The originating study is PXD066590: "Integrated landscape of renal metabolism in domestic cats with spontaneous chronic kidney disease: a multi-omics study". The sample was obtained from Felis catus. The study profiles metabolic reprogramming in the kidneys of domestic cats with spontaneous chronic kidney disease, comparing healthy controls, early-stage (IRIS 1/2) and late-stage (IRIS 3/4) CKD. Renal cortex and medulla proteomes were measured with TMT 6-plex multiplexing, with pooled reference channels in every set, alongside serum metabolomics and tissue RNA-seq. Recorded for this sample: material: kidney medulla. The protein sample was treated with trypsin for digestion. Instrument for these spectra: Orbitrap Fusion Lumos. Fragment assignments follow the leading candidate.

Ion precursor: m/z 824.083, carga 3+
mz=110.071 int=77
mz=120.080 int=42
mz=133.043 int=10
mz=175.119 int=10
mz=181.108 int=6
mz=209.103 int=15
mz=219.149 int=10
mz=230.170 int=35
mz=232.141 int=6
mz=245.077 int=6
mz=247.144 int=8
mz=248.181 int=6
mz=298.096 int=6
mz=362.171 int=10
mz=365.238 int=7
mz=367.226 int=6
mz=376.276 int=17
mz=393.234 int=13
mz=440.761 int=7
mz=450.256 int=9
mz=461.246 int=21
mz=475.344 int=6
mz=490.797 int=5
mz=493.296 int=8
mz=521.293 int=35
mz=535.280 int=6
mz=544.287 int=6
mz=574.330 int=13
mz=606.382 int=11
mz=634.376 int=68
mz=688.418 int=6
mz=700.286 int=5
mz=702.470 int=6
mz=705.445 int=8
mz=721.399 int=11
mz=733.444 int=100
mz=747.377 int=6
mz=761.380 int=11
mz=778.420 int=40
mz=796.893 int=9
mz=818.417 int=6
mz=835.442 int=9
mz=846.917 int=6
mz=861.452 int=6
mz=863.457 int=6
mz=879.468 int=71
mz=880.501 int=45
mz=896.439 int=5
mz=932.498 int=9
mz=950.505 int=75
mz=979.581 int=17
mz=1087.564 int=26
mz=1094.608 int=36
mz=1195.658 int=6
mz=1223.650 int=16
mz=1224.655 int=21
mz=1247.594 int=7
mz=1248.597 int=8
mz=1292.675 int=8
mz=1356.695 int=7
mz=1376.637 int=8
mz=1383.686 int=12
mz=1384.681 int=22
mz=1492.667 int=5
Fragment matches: {"b5": 733.444, "imm(H)": 110.071, "y10": 950.505, "y9": 879.468, "b4": 634.376, "imm(F)": 120.080, "y8": 778.420, "b8": 1094.608, "cleaved tag": 230.170, "b3": 521.293, "y11": 1087.564, "y5": 461.246, "b9 iso1": 1224.655, "b7": 979.581, "b9": 1223.650, "internal HA": 209.103, "b1": 393.234, "y6": 574.330, "b10": 1383.686, "a4": 606.382, "y7": 721.399, "internal FVD": 362.171, "internal VF-CO": 219.149, "y1": 175.119, "imm(C(cam))": 133.043, "y10-H2O": 932.498, "b2": 450.256, "internal VF": 247.144, "y13": 1376.637, "a5": 705.445, "a3": 493.296, "y12 iso1": 1248.597, "a1": 365.238, "y12": 1247.594, "y11-H2O^2+": 535.280, "b13^2+": 846.917, "a9": 1195.658, "internal C(+57.02)H": 298.096, "internal DE": 245.077, "y2": 232.141, "y9-H2O": 861.452, "internal HA-CO": 181.108, "y11^2+": 544.287}
Potential peptides: {"(+229.16)-YGALVFVDEC(+57.02)HATGFLGATGR": "99%"}
Mods: a TMT 6/10/11-plex tag on the N-terminus and carbamidomethylation on C10
Calculated mass: 2469.2314 Da
Bonds covered: 17 of 20
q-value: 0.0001
Protein match: Aminotransferase class I/classII large domain-containing protein (GCAT, A0ABI8A3Y7)
Position in protein: 224-244
Organism: Felis catus
Order not fixed by the main ion series: F6-V7, G17-T19